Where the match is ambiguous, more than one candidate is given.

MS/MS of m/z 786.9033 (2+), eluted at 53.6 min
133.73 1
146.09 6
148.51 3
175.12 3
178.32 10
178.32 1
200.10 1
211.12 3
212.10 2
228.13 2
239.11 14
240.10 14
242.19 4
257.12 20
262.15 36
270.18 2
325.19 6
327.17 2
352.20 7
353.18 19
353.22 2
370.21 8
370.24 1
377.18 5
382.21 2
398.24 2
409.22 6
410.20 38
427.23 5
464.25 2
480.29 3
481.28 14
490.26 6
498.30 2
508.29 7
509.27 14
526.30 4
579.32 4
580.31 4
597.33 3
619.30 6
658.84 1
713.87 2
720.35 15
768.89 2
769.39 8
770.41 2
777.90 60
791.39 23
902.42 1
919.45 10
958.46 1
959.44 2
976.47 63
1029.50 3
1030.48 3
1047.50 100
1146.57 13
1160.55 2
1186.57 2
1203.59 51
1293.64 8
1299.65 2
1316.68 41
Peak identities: 175.12 [y1] | 200.10 [int. QA] | 228.13 [int. GVA] | 239.11 [b2-H2O] | 240.10 [b2-NH3] | 257.12 [b2] | 262.15 [y2] | 270.18 [int. LGV] | 352.20 [b3-H2O] | 353.18 [b3-NH3] | 370.21 [b3] | 377.18 [y3] | 398.24 [int. QLGV] | 409.22 [b4-H2O] | 410.20 [b4-NH3] | 427.23 [b4] | 490.26 [y4] | 498.30 [a5] | 508.29 [b5-H2O] | 509.27 [b5-NH3] | 526.30 [b5] | 579.32 [b6-H2O] | 580.31 [b6-NH3] | 597.33 [b6] | 619.30 [y5] | 658.84 [y13²⁺] | 713.87 [y14-H2O²⁺] | 720.35 [y6] | 777.90 [prec-H2O²⁺] | 791.39 [y7] | 902.42 [y8-NH3] | 919.45 [y8] | 958.46 [y9-H2O] | 959.44 [y9-NH3] | 976.47 [y9] | 1029.50 [y10-H2O] | 1030.48 [y10-NH3] | 1047.50 [y10] | 1146.57 [y11] | 1186.57 [y12-NH3] | 1203.59 [y12] | 1293.64 [b13-H2O] | 1299.65 [y13-NH3] | 1316.68 [y13]
Rank 1: QQLGVAGQATELDSR - 99%
Chemical formula: C64H109N21O25
Share of listed intensity explained: 89%
Backbone bonds with an ion: 13 of 14
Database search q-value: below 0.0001
Observed mass: 1571.792 Da

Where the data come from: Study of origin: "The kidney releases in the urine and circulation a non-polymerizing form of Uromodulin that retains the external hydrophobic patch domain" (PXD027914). Conditions of this sample: organism: Homo sapiens; method: Orbitrap Fusion Lumos, trypsin digest, EThcD. Digestion enzyme: trypsin. Precursor fragmentation: HCD.